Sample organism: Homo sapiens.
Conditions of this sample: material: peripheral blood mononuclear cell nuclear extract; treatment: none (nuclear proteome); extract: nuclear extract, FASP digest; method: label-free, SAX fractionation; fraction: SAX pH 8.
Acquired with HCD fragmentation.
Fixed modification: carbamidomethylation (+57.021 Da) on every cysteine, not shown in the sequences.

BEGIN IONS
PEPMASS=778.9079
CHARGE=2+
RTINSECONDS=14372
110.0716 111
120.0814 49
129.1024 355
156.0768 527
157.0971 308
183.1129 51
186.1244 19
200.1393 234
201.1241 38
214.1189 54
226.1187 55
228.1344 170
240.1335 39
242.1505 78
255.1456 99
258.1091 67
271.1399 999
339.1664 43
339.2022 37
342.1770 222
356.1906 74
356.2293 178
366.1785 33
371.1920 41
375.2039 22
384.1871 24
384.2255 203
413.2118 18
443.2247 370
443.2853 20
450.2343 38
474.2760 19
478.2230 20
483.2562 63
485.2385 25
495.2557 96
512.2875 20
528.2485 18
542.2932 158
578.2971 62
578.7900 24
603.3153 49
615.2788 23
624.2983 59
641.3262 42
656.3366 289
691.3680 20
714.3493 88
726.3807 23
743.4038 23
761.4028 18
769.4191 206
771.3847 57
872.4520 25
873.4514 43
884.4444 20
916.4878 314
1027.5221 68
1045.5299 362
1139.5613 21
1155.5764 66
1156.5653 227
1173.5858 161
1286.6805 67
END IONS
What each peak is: y1 +H (156.0768) | y2 +V (255.1456) | y3 +S (342.1770) | y4 +T (443.2247) | y5 +V (542.2932) | y6 +N (656.3366) | y7 +L (769.4191) | y8 +F (916.4878) | y9 +E (1045.5299) | y10 +Q (1173.5858) | y11 +L (1286.6805) | b2 +GV (157.0971) | b3 +N (271.1399) | b4 +L (384.2255) | b5 +Q (512.2875) | b6 +E (641.3262) | y8-NH3++ (450.2343) | y9-H2O (1027.5221) | y10-H2O (1155.5764) | y10-NH3 (1156.5653) | y10-H2O++ (578.2971) | y10-NH3++ (578.7900) | b5-NH3 (495.2557) | b6-NH3 (624.2983) | b8-NH3 (884.4444) | a2 (129.1024) | a4 (356.2293) | int. VT-H2O (183.1129) | int. VN-CO (186.1244) | int. NL-CO (200.1393) | int. VT (201.1241) | int. VN (214.1189) | int. NL (228.1344) | int. LQ (242.1505) | int. QE (258.1091) | int. NLQ (356.1906) | int. LQE (371.1920) | int. FLN (375.2039) | int. NLQE (485.2385) | imm. H (110.0716) | imm. F (120.0814)
Peptide call: GVNLQEFLNVTSVH
Assignment confidence: 0.99
Modified residues: none | Formula: C69H109N19O22 | Intensity explained: 89% | Organism: Homo sapiens | Measured neutral mass: 1555.801 Da | Order not shown by the fragments: G1-V2